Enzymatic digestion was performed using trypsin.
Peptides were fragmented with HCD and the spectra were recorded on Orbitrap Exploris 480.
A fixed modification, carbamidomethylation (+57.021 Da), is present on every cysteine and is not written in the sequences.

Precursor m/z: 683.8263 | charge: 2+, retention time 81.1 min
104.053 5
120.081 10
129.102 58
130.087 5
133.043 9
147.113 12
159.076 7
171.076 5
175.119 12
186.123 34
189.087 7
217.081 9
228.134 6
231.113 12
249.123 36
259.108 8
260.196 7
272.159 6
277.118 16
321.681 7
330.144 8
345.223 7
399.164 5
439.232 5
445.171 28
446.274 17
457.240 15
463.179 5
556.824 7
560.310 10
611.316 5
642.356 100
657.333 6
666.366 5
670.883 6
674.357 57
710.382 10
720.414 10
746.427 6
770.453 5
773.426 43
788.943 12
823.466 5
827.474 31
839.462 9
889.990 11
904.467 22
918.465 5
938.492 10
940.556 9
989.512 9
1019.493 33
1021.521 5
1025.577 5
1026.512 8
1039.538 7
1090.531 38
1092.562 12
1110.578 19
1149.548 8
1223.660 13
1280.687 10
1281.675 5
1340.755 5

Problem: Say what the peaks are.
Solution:
- y1 +R, 175.119
- y4 +SAL, 446.274
- y5 +N, 560.310
- y6 +N, 674.357
- y7 +V, 773.426
- y8 +M, 904.467
- y9 +D, 1019.493
- y10 +A, 1090.531
- b2 +EF, 277.118
- b4 +AD, 463.179
- y6-NH3, 657.333
- b2-H2O, 259.108
- b3-H2O, 330.144
- b4-H2O, 445.171
- a2, 249.123
- imm(M), 104.053
- imm(F), 120.081

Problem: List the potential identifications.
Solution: EFADMVNNSALR (very high, 99%)
Probable co-eluting peptide: TGLTTHVLDTALGKPAEGLR, charge 3, m/z 684.05; its peaks: b2 159.076, b3 272.159, y3 345.223, b6 611.316, y6 642.356, b7 710.382, y7 770.453, b8 823.466, y8 827.474, b9 938.492, y9 940.556, b10 1039.538, b11 1110.578, b12 1223.660, b13 1280.687, y13 1340.755